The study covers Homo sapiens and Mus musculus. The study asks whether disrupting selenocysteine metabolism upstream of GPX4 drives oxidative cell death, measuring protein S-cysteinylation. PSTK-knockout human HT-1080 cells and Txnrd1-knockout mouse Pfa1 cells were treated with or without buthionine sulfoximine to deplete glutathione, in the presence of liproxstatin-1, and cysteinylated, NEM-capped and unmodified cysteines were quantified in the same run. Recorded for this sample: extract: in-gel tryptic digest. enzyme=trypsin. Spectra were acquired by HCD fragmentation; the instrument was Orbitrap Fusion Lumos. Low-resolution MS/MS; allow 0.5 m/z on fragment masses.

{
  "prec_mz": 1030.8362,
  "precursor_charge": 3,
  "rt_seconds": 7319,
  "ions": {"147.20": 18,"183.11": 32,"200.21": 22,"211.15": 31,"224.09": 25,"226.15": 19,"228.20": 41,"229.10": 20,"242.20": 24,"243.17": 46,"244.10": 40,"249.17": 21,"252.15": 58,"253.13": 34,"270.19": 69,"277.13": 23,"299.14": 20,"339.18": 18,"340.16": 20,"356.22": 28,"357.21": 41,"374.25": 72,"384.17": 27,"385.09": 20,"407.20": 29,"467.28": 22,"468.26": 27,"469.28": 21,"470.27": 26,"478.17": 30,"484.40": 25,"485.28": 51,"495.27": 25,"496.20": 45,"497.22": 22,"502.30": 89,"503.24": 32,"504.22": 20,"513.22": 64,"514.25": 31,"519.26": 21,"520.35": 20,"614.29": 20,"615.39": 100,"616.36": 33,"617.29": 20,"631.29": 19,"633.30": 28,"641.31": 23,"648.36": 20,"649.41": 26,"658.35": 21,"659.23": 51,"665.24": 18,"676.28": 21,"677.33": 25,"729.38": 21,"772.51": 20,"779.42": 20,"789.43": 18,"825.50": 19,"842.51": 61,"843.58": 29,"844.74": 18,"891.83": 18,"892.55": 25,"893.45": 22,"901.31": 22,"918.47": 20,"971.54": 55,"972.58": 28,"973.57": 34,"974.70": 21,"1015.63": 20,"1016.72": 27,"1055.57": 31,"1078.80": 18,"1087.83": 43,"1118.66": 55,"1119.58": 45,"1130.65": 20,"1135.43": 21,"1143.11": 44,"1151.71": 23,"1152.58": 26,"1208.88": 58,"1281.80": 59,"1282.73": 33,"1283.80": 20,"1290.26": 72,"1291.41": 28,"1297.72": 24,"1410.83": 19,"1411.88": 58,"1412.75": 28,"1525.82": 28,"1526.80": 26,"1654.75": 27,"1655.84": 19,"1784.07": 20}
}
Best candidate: no confident match
Measured neutral mass: 3089.487 Da